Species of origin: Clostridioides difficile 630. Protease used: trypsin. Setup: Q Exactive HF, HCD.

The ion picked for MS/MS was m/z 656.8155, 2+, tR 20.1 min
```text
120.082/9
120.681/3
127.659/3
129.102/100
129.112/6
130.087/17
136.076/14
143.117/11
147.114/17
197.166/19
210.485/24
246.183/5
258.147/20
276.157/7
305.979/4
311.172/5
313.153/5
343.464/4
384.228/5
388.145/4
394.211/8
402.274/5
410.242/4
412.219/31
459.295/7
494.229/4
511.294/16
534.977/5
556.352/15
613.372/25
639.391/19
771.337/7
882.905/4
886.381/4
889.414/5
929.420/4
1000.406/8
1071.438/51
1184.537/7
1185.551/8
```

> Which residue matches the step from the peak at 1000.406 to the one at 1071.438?
Here the gap is 71.032, a match for alanine (A) with its residue mass of 71.037.

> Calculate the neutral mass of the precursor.
The calculation (m/z − 1.00728) × 2 returns 1311.616 Da.

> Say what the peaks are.
mz,ion
147.114,y1+
276.157,y2+
494.229,y4+
771.337,y6+
1000.406,y8+
1071.438,y9+
1184.537,y10+
129.102,y1-H2O+
130.087,y1-NH3+
258.147,y2-H2O+
410.242,b4-NH3+
889.414,b8-NH3+
136.076,Y immonium
1185.551,y10+ 13C

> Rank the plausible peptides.
KIANDYNSMEK
How sure: 99%

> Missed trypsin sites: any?
1 left uncut: after K1.

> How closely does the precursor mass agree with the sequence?
With a calculated m/z of 656.8137, the error comes to +2.7 ppm.